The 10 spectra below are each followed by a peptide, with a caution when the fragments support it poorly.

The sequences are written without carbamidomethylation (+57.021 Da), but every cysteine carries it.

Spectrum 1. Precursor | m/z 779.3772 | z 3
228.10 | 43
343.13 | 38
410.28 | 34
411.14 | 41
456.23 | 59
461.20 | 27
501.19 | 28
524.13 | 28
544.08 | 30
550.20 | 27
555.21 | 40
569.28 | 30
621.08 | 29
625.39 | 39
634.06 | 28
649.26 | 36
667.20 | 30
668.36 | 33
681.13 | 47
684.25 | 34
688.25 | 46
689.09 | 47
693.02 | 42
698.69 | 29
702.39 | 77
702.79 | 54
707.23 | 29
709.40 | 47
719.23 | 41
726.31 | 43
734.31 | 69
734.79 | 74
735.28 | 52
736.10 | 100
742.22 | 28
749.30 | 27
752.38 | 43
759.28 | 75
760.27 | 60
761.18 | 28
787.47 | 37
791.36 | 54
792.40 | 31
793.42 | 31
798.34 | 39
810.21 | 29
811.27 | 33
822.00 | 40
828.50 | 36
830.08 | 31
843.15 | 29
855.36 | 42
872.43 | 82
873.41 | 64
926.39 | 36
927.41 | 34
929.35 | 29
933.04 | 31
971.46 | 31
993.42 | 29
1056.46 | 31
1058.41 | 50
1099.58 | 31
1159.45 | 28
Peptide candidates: not identified
Neutral mass: 2335.110 Da

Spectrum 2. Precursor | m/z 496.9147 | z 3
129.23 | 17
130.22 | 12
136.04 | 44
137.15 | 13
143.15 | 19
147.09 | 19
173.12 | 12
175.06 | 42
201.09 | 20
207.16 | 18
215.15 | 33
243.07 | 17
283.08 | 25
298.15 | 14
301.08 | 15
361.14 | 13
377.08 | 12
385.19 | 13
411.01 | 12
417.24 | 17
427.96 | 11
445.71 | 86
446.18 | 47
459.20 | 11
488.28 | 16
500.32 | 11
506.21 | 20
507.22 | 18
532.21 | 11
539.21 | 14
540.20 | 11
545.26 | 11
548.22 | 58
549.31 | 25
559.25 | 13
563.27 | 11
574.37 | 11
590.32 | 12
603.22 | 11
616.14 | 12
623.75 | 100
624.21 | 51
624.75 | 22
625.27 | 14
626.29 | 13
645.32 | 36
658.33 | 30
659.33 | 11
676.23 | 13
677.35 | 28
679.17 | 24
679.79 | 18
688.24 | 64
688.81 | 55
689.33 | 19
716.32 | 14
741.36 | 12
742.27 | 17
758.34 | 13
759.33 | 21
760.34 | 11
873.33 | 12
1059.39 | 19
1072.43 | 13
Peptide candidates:
  IEGIADLRDESDR (near certain)
Chemical formula: C60H101N19O25; Precursor error: +0.4 ppm; Explained intensity: 29%; Source protein: DNA topoisomerase (ATP-hydrolyzing) (Tery_1901, Q114B8); Protein positions: 295-307; Neutral mass: 1487.722 Da
Matched peaks:
129.23 | 17 "?"
130.22 | 12 "?"
136.04 | 44 "?"
137.15 | 13 "?"
143.15 | 19 "?"
147.09 | 19 "?"
173.12 | 12 "?"
175.06 | 42 "y1"
201.09 | 20 "?"
207.16 | 18 "?"
215.15 | 33 "a2"
243.07 | 17 "b2"
283.08 | 25 "?"
298.15 | 14 "?"
301.08 | 15 "?"
361.14 | 13 "?"
377.08 | 12 "y3"
385.19 | 13 "?"
411.01 | 12 "?"
417.24 | 17 "?"
427.96 | 11 "?"
445.71 | 86 "y7^2"
446.18 | 47 "?"
459.20 | 11 "?"
488.28 | 16 "y4-18"
500.32 | 11 "?"
506.21 | 20 "y4"
507.22 | 18 "?"
532.21 | 11 "?"
539.21 | 14 "y9^2"
540.20 | 11 "?"
545.26 | 11 "?"
548.22 | 58 "?"
549.31 | 25 "?"
559.25 | 13 "?"
563.27 | 11 "?"
574.37 | 11 "?"
590.32 | 12 "?"
603.22 | 11 "y5-18"
616.14 | 12 "?"
623.75 | 100 "y11^2"
624.21 | 51 "?"
624.75 | 22 "?"
625.27 | 14 "?"
626.29 | 13 "?"
645.32 | 36 "?"
658.33 | 30 "?"
659.33 | 11 "?"
676.23 | 13 "?"
677.35 | 28 "?"
679.17 | 24 "?"
679.79 | 18 "?"
688.24 | 64 "y12^2"
688.81 | 55 "?"
689.33 | 19 "?"
716.32 | 14 "?"
741.36 | 12 "?"
742.27 | 17 "?"
758.34 | 13 "?"
759.33 | 21 "?"
760.34 | 11 "?"
873.33 | 12 "?"
1059.39 | 19 "?"
1072.43 | 13 "?"

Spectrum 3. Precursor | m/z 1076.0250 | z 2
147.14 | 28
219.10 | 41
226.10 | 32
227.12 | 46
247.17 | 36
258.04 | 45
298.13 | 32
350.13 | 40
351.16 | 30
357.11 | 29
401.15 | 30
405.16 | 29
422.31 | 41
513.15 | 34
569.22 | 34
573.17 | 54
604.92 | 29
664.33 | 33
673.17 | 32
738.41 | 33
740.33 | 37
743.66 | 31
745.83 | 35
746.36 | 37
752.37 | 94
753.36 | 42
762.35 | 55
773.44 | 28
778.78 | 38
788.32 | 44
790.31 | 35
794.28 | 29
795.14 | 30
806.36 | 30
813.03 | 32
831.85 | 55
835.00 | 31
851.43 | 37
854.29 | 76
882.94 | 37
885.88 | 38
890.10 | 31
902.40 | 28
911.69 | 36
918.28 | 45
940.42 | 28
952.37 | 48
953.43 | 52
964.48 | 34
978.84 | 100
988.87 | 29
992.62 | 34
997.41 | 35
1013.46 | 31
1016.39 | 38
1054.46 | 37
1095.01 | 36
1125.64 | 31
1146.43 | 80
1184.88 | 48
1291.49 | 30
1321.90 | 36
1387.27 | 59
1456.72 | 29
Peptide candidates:
  FVYDAFTQNLSISQDFQK (likely)
Neutral mass: 2150.035 Da
Matched peaks:
147.14 | 28 "y1"
219.10 | 41 "a2"
226.10 | 32 "?"
227.12 | 46 "?"
247.17 | 36 "b2"
258.04 | 45 "?"
298.13 | 32 "?"
350.13 | 40 "?"
351.16 | 30 "?"
357.11 | 29 "?"
401.15 | 30 "?"
405.16 | 29 "y3-17"
422.31 | 41 "y3"
513.15 | 34 "?"
569.22 | 34 "?"
573.17 | 54 "?"
604.92 | 29 "?"
664.33 | 33 "?"
673.17 | 32 "?"
738.41 | 33 "?"
740.33 | 37 "?"
743.66 | 31 "?"
745.83 | 35 "?"
746.36 | 37 "?"
752.37 | 94 "y6"
753.36 | 42 "y6 iso1"
762.35 | 55 "?"
773.44 | 28 "?"
778.78 | 38 "?"
788.32 | 44 "?"
790.31 | 35 "?"
794.28 | 29 "?"
795.14 | 30 "?"
806.36 | 30 "?"
813.03 | 32 "?"
831.85 | 55 "?"
835.00 | 31 "?"
851.43 | 37 "?"
854.29 | 76 "?"
882.94 | 37 "?"
885.88 | 38 "?"
890.10 | 31 "?"
902.40 | 28 "?"
911.69 | 36 "?"
918.28 | 45 "?"
940.42 | 28 "?"
952.37 | 48 "y8"
953.43 | 52 "?"
964.48 | 34 "?"
978.84 | 100 "?"
988.87 | 29 "?"
992.62 | 34 "?"
997.41 | 35 "?"
1013.46 | 31 "?"
1016.39 | 38 "?"
1054.46 | 37 "?"
1095.01 | 36 "?"
1125.64 | 31 "?"
1146.43 | 80 "?"
1184.88 | 48 "?"
1291.49 | 30 "?"
1321.90 | 36 "?"
1387.27 | 59 "?"
1456.72 | 29 "?"

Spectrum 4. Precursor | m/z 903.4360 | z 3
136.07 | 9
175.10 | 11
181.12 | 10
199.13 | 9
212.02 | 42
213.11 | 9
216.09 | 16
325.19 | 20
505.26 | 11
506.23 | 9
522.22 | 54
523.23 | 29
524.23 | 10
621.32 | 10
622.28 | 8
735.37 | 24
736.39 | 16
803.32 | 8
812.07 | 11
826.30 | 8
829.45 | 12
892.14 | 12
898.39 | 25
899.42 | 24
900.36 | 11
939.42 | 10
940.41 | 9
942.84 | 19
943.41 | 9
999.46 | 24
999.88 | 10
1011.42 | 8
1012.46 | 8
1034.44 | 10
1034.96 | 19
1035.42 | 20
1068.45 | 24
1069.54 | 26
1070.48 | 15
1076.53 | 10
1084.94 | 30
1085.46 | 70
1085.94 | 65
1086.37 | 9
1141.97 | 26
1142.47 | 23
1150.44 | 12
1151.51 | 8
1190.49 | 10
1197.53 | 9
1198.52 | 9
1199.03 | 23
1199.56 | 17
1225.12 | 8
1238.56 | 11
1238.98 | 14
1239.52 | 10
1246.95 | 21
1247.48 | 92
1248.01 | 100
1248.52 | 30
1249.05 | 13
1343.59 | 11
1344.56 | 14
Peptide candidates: no peptide assigned
Neutral mass: 2707.286 Da

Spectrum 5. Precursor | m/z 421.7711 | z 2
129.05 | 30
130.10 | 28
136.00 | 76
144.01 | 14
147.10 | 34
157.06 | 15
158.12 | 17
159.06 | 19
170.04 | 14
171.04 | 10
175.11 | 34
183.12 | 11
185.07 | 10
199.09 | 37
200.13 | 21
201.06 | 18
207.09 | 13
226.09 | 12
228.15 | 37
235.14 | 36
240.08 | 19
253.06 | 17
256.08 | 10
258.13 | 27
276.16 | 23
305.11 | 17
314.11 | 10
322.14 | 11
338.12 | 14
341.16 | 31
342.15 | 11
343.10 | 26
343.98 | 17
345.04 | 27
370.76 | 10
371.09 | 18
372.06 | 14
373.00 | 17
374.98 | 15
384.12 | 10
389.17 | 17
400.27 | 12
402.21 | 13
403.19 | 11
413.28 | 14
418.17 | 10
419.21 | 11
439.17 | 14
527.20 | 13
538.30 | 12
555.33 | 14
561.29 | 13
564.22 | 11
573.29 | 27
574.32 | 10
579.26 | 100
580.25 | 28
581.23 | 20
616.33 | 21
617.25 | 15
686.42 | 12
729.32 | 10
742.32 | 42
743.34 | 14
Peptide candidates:
  IINLIEK (very likely)
Chemical formula: C39H71N9O11; Precursor error: +0.4 ppm; Explained intensity: 18%; Source protein: Hydrogenobyrinic acid a,c-diamide cobaltochelatase (Tery_0132, Q11A47); Protein positions: 687-693; Neutral mass: 841.528 Da
Matched peaks:
129.05 | 30 "y1-18"
130.10 | 28 "?"
136.00 | 76 "?"
144.01 | 14 "?"
147.10 | 34 "y1"
157.06 | 15 "?"
158.12 | 17 "?"
159.06 | 19 "?"
170.04 | 14 "?"
171.04 | 10 "?"
175.11 | 34 "?"
183.12 | 11 "?"
185.07 | 10 "?"
199.09 | 37 "a2"
200.13 | 21 "?"
201.06 | 18 "?"
207.09 | 13 "?"
226.09 | 12 "?"
228.15 | 37 "?"
235.14 | 36 "?"
240.08 | 19 "?"
253.06 | 17 "?"
256.08 | 10 "?"
258.13 | 27 "y2-18"
276.16 | 23 "y2"
305.11 | 17 "?"
314.11 | 10 "?"
322.14 | 11 "?"
338.12 | 14 "?"
341.16 | 31 "b3"
342.15 | 11 "?"
343.10 | 26 "?"
343.98 | 17 "?"
345.04 | 27 "?"
370.76 | 10 "?"
371.09 | 18 "?"
372.06 | 14 "?"
373.00 | 17 "?"
374.98 | 15 "?"
384.12 | 10 "?"
389.17 | 17 "y3"
400.27 | 12 "?"
402.21 | 13 "?"
403.19 | 11 "?"
413.28 | 14 "?"
418.17 | 10 "?"
419.21 | 11 "?"
439.17 | 14 "?"
527.20 | 13 "?"
538.30 | 12 "?"
555.33 | 14 "?"
561.29 | 13 "?"
564.22 | 11 "?"
573.29 | 27 "?"
574.32 | 10 "?"
579.26 | 100 "?"
580.25 | 28 "?"
581.23 | 20 "?"
616.33 | 21 "y5"
617.25 | 15 "?"
686.42 | 12 "?"
729.32 | 10 "y6"
742.32 | 42 "?"
743.34 | 14 "?"

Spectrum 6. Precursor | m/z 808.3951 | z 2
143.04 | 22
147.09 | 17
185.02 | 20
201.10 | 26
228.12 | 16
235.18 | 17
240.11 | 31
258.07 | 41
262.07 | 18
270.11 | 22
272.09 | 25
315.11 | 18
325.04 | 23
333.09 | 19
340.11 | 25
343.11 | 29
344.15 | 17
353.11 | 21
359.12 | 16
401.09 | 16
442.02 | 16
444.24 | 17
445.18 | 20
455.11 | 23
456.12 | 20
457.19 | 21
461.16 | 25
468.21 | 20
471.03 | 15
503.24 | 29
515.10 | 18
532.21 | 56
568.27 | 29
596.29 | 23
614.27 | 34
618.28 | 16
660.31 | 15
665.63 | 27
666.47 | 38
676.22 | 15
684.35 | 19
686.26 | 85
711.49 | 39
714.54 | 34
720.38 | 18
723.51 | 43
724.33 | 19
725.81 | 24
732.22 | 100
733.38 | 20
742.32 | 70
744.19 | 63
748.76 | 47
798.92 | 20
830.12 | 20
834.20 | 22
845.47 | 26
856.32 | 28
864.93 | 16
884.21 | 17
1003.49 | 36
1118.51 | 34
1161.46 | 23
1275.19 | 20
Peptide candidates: unidentified
Neutral mass: 1614.776 Da

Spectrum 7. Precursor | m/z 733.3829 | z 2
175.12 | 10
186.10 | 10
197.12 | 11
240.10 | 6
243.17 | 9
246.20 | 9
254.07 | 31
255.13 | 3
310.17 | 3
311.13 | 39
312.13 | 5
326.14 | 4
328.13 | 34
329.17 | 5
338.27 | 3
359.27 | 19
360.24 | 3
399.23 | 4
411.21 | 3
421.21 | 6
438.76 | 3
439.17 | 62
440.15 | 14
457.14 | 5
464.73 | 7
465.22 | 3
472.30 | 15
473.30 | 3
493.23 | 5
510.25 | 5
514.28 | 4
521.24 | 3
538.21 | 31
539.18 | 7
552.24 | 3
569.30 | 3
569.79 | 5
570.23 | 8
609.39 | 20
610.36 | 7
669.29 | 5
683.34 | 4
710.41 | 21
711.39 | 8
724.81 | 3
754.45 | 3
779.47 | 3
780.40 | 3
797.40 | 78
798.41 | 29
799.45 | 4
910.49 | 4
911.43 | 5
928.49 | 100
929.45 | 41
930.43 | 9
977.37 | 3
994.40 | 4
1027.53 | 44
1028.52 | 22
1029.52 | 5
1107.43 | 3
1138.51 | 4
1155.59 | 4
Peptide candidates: no confident match
Neutral mass: 1464.751 Da

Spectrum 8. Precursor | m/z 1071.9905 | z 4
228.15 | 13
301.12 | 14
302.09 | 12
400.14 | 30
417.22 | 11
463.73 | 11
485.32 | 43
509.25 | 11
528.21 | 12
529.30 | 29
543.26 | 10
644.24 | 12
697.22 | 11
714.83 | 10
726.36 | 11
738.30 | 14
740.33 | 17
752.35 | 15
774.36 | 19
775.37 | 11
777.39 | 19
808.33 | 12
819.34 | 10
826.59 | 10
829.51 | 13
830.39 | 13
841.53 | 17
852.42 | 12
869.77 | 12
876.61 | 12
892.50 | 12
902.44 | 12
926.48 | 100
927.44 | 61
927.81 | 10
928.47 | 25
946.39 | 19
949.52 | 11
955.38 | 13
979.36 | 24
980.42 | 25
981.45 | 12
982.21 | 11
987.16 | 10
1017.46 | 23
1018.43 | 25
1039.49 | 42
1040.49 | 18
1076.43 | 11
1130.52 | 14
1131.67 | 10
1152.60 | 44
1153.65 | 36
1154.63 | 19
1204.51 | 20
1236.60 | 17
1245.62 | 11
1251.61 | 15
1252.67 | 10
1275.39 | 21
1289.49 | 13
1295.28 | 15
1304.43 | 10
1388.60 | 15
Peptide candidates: no reliable match
Neutral mass: 4283.933 Da

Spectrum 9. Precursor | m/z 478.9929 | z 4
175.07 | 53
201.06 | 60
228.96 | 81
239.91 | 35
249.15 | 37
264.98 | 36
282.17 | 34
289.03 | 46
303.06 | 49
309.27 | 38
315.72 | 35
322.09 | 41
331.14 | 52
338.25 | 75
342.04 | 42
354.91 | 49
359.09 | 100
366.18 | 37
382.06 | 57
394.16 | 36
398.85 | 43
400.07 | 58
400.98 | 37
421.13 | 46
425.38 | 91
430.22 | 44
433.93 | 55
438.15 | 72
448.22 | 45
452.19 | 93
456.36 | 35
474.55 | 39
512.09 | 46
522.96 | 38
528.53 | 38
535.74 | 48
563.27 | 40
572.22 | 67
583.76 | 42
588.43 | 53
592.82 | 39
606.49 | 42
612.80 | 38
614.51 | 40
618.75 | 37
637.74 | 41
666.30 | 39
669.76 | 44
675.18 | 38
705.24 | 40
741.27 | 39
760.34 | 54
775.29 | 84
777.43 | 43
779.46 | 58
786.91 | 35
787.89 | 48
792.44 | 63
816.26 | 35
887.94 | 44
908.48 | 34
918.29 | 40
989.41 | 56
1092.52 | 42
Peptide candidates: no reliable match
Neutral mass: 1911.942 Da

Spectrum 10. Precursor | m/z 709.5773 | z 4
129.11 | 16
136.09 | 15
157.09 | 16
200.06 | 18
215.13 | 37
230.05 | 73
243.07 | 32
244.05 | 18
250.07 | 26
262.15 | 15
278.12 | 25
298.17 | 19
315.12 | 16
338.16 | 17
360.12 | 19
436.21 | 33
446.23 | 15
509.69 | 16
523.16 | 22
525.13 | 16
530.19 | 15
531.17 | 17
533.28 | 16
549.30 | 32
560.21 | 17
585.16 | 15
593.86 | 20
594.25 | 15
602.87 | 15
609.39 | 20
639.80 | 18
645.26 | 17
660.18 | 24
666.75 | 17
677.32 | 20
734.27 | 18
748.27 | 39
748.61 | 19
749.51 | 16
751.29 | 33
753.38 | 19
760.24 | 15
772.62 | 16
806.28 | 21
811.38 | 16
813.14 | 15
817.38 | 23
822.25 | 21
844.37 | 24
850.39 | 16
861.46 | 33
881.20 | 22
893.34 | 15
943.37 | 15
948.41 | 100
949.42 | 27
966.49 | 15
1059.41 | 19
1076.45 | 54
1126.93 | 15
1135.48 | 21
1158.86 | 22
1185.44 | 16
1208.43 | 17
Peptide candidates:
  LENYGFVQYRPTGEYHM(ox)NSPAM(ox)AK (very likely)
Chemical formula: C125H183N33O39S2; Precursor error: +0.3 ppm; Explained intensity: 23%; Source protein: glutamate synthase (ferredoxin) (Tery_0466, Q119A1); Protein positions: 805-828; Neutral mass: 2834.280 Da
Matched peaks:
129.11 | 16 "y1-18"
136.09 | 15 "Imm-Y"
157.09 | 16 "?"
200.06 | 18 "y2-18"
215.13 | 37 "a2"
230.05 | 73 "?"
243.07 | 32 "b2"
244.05 | 18 "?"
250.07 | 26 "?"
262.15 | 15 "?"
278.12 | 25 "?"
298.17 | 19 "?"
315.12 | 16 "?"
338.16 | 17 "?"
360.12 | 19 "?"
436.21 | 33 "y4"
446.23 | 15 "?"
509.69 | 16 "y9^2"
523.16 | 22 "?"
525.13 | 16 "?"
530.19 | 15 "?"
531.17 | 17 "?"
533.28 | 16 "y5"
549.30 | 32 "?"
560.21 | 17 "b5-17"
585.16 | 15 "?"
593.86 | 20 "?"
594.25 | 15 "?"
602.87 | 15 "?"
609.39 | 20 "?"
639.80 | 18 "?"
645.26 | 17 "?"
660.18 | 24 "?"
666.75 | 17 "?"
677.32 | 20 "?"
734.27 | 18 "y7"
748.27 | 39 "?"
748.61 | 19 "?"
749.51 | 16 "?"
751.29 | 33 "?"
753.38 | 19 "?"
760.24 | 15 "?"
772.62 | 16 "?"
806.28 | 21 "b7-17"
811.38 | 16 "?"
813.14 | 15 "?"
817.38 | 23 "?"
822.25 | 21 "?"
844.37 | 24 "?"
850.39 | 16 "?"
861.46 | 33 "y15^2"
881.20 | 22 "y8"
893.34 | 15 "?"
943.37 | 15 "y16^2"
948.41 | 100 "?"
949.42 | 27 "?"
966.49 | 15 "?"
1059.41 | 19 "?"
1076.45 | 54 "?"
1126.93 | 15 "?"
1135.48 | 21 "?"
1158.86 | 22 "y20^2"
1185.44 | 16 "?"
1208.43 | 17 "?"

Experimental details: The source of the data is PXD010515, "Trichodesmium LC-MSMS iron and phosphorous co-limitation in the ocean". The sample derives from Trichodesmium erythraeum IMS101. Recorded for this sample: strain: IMS101. Protease for the digest: trypsin. Instrument = Orbitrap Fusion. MS2 resolution: low (0.5 m/z tolerance).